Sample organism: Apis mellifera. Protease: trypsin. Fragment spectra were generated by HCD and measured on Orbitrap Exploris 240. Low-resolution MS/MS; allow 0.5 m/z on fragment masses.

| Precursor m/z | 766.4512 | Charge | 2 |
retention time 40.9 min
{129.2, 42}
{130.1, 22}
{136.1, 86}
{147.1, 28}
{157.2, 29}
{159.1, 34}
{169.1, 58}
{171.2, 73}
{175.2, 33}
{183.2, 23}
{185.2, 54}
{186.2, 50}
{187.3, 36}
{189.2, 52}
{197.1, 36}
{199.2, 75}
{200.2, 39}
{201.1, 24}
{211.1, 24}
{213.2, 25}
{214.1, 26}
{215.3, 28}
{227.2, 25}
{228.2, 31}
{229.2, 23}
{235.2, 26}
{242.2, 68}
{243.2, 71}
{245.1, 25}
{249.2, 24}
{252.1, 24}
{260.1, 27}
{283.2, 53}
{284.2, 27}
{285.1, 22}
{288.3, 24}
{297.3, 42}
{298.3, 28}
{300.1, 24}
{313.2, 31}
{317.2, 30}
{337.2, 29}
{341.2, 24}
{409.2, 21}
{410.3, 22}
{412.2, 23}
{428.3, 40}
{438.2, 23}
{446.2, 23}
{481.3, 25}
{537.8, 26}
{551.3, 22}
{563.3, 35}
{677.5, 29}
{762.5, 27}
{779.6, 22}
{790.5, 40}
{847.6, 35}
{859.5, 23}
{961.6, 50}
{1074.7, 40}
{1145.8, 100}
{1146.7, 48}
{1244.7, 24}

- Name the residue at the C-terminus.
  A = alanine.

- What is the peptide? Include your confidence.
  LALQHNIGLGGAVVVA - 99%

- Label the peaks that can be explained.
  1145.8 b12+ | 171.2 y2-H2O+ | 185.2 b2+ | 189.2 y2+ | 1146.7 b12+ isotope | 790.5 b7+ | 1074.7 b11+ | 563.3 b5+ | 847.6 b8+ | 157.2 a2+ | 677.5 b6+ | 298.3 b3+ | 762.5 a7+ | 1244.7 b13+ | 288.3 y3+ | 409.2 b4-NH3+